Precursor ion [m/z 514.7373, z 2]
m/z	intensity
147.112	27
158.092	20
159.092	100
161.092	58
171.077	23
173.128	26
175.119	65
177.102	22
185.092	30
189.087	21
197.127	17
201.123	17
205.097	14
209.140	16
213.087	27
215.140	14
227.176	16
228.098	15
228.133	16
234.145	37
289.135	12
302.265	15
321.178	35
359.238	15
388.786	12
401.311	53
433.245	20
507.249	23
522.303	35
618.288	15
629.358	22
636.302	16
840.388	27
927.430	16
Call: TSGFEWSSK
Confidence in the match: high
Other candidates: none
Modified residues: none | Chemical formula: C46H65N11O16 | Calculated mass: 1027.4611 Da | Precursor mass error: -1.0 ppm | Matched intensity: 50% | Bond coverage: 7 of 8 | Neutral mass: 1027.460 Da | Peptide ends: one end was not made by the enzyme | Order not fixed by the main ion series: G3-F4
Labelled peaks: 147.112 (y1); 234.145 (y2); 321.178 (y3); 507.249 (y4); 636.302 (y5); 840.388 (y7); 927.430 (y8); 189.087 (b2); 618.288 (y5-H2O); 171.077 (b2-H2O); 228.098 (b3-H2O); 161.092 (a2); 177.102 (internal GF-CO); 205.097 (internal GF); 159.092 (immonium W)

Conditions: The sample was obtained from Homo sapiens. Protease: trypsin. For these measurements the instrument was Q Exactive HF. Fragment peaks have been charge-reduced to 1+ wherever their charge could be determined.